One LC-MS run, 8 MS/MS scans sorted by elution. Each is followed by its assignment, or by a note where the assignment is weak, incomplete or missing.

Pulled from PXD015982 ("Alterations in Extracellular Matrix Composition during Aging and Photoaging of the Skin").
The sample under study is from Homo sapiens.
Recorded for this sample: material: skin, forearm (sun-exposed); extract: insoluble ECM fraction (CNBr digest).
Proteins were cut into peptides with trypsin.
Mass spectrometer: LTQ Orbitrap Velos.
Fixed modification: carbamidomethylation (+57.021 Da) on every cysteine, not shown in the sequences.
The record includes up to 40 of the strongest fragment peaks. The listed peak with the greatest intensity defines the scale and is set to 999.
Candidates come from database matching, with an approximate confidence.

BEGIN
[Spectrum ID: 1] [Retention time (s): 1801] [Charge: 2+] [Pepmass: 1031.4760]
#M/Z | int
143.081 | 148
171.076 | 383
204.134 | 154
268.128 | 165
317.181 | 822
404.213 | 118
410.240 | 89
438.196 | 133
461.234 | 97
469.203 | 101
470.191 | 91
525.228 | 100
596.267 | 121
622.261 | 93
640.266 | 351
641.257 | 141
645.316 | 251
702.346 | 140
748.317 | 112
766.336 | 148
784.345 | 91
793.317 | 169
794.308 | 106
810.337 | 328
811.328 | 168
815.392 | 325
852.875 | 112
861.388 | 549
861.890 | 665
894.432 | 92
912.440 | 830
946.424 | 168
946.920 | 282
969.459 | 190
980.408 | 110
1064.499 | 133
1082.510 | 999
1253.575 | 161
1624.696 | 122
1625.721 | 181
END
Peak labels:
- y2 +GK, 204.134
- y3 +P(+15.99), 317.181
- y4 +S, 404.213
- y5 +G, 461.234
- y7 +PS, 645.316
- y8 +G, 702.346
- y9 +P(+15.99), 815.392
- y10 +P, 912.440
- y11 +G, 969.459
- y12 +P(+15.99), 1082.510
- y14 +GN, 1253.575
- y19^2+, 861.388
- y21^2+ +P(+15.99)G, 946.424
- y10-18, 894.432
- y12-18, 1064.499
- y19-17^2+, 852.875
- int. P(+15.99)G-28, 143.081
- int. P(+15.99)G, 171.076
- int. P(+15.99)GP, 268.128
- int. P(+15.99)GPP(+15.99)G, 438.196
- int. PP(+15.99)GSN, 469.203
- int. P(+15.99)GPP(+15.99)GS, 525.228
- y19^2+ isotope, 861.890
- y21^2+ isotope, 946.920
Leading candidate: GLP(+15.99)GPP(+15.99)GSNGNP(+15.99)GPP(+15.99)GPSGSP(+15.99)GK [moderate]

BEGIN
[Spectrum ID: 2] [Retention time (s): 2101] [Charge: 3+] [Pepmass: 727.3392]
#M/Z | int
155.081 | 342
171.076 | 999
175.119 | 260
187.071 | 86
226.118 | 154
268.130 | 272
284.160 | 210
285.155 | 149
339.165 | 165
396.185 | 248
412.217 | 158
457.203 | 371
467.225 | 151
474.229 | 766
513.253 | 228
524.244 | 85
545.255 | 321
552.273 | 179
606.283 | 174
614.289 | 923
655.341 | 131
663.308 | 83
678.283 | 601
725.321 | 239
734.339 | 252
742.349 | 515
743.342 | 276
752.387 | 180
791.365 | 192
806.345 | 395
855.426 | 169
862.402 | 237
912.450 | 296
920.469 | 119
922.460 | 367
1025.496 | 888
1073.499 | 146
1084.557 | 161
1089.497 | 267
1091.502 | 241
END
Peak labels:
- y1 +R, 175.119
- y4 +P(+15.99)GE, 474.229
- y6 +GM(+15.99), 678.283
- y7 +Q, 806.345
- y10 +P(+15.99)GL, 1089.497
- y10^2+, 545.255
- b6, 467.225
- b7 +G, 524.244
- b9 +PP(+15.99), 734.339
- b10 +G, 791.365
- b11 +A, 862.402
- b14 +AGT, 1091.502
- y4-17, 457.203
- y6-64, 614.289
- y7-64, 742.349
- y8-64, 855.426
- y9-64, 912.450
- y10-64, 1025.496
- y10-64^2+, 513.253
- b14-18, 1073.499
- int. AGP, 226.118
- int. GPP(+15.99), 268.130
- int. P(+15.99)GL, 284.160
- int. AGPP(+15.99), 339.165
- int. P(+15.99)GLQ, 412.217
Leading candidate: GAAGPP(+15.99)GPP(+15.99)GAAGTP(+15.99)GLQGM(+15.99)P(+15.99)GER [very low]

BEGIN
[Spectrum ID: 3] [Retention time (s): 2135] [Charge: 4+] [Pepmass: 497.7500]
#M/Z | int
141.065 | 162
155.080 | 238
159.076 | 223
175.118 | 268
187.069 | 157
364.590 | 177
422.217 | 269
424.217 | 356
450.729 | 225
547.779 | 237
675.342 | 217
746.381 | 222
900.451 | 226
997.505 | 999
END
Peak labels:
- y1 +R, 175.118
- y6, 675.342
- y7 +A, 746.381
- y8^2+ +P, 422.217
- y9 +G, 900.451
- y9^2+, 450.729
- y10 +P, 997.505
- y11^2+ +P, 547.779
- b2 +GE, 187.069
- a2, 159.076
- int. GP, 155.080
- int. P(+15.99)GPVG, 424.217
Leading candidate: GEP(+15.99)GPVGVQGPPGPAGEEGKR [very low]

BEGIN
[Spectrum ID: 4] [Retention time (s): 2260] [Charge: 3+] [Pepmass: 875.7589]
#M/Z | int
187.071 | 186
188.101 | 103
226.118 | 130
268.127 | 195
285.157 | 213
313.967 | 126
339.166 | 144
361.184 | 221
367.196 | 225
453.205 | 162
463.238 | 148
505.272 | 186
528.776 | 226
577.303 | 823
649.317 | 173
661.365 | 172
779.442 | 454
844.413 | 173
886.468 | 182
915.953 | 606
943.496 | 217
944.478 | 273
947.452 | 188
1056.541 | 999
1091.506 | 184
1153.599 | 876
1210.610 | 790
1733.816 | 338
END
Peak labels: none made
Leading candidate: none found

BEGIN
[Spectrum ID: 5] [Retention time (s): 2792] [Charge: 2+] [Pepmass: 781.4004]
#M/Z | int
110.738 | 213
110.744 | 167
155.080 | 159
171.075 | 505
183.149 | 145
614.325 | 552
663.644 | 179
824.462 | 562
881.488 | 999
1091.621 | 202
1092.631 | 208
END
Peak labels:
- y6, 614.325
- y8 +PI, 824.462
- y9 +G, 881.488
- y11 +PL, 1091.621
- int. GP, 155.080
- int. P(+15.99)G, 171.075
- y11 isotope, 1092.631
Leading candidate: EGNP(+15.99)GPLGPIGP(+15.99)P(+15.99)GVR [very low]

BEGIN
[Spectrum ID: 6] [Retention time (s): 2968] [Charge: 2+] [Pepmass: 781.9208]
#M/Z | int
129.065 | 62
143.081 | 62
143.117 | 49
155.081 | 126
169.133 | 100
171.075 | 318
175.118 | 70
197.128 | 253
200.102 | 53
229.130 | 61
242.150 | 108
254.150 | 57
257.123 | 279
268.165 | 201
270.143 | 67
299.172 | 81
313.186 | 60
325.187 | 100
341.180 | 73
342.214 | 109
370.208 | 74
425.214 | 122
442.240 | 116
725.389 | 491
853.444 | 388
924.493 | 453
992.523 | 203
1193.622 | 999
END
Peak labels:
- y1 +R, 175.118
- y4 +P(+15.99)GP, 442.240
- y7 +P(+15.99)GL, 725.389
- y9 +GA, 853.444
- y10 +A, 924.493
- y13 +P(+15.99)GV, 1193.622
- b2 +GA, 129.065
- b3 +A, 200.102
- b4 +G, 257.123
- b5 +L, 370.208
- y4-17, 425.214
- a4, 229.130
- a5, 342.214
- int. AA, 143.081
- int. GP, 155.081
- int. P(+15.99)G, 171.075
- int. AGL, 242.150
- int. P(+15.99)GV, 270.143
- int. VAGA, 299.172
- int. AAGL, 313.186
- int. GLP(+15.99)G, 341.180
Leading candidate: GAAGLP(+15.99)GVAGAP(+15.99)GLP(+15.99)GPR [moderate]

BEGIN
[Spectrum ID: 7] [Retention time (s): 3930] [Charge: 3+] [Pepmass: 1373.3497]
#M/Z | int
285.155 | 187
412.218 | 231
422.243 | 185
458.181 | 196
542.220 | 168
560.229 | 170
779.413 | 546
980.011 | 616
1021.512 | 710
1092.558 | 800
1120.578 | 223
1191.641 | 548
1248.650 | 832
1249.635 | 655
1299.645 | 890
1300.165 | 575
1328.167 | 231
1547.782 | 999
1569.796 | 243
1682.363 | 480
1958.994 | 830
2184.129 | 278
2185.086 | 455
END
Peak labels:
- y17, 1958.994
- y17^2+, 980.011
Leading candidate: TGLSTVVN(+0.98)STLCPPLPFSSSIRPCMLATCARPGRPSTK [low]; or TGLSTVVNSTLCPPLPFSSSIRPCMLATCARPGRPSTK isolated at M+1 [very low]; or LVEEVKELCDGLELENEDVYM(+15.99)ASTFGDFIQLLVRK [very low]

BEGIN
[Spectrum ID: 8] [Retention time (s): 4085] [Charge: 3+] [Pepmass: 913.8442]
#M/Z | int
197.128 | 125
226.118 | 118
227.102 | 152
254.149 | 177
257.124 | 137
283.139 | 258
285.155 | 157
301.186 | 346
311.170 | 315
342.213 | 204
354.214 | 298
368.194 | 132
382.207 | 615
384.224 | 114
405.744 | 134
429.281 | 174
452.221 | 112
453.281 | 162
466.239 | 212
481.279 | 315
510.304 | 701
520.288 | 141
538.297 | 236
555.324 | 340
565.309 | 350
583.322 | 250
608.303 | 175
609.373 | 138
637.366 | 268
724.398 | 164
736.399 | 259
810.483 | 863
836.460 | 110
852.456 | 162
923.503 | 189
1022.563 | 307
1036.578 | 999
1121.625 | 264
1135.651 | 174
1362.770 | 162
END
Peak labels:
- y3 +PGK, 301.186
- y4 +K, 429.281
- y9, 810.483
- y9^2+, 405.744
- y11 +PQ(+0.98), 1036.578
- y12 +V, 1135.651
- y15 +GAV, 1362.770
- b4, 257.124
- b8, 583.322
- b11 +PGV, 836.460
- b7-18, 466.239
- b8-18, 565.309
- a8, 555.324
- int. PGA, 226.118
- int. GVP, 254.149
- int. PGAG, 283.139
- int. GLGG, 285.155
- int. GGVP, 311.170
- int. PGVGG, 368.194
- int. PGAGV, 382.207
- int. PGVGGL, 481.279
- int. PGAGVK, 510.304
Leading candidate: AGAGLGGVPGVGGLGVSAGAVVPQ(+0.98)PGAGVKPGK [high]
Theoretical neutral mass: 2738.5079 Da
Precursor mass error: +1.0 ppm
Bonds covered: 9 of 32
Organism: Homo sapiens
Stretches of unproven order: A1-G4, L5-V8, P9-V11, G12-A18, G19-V21, P23-Q24, P25-V29, P31-K33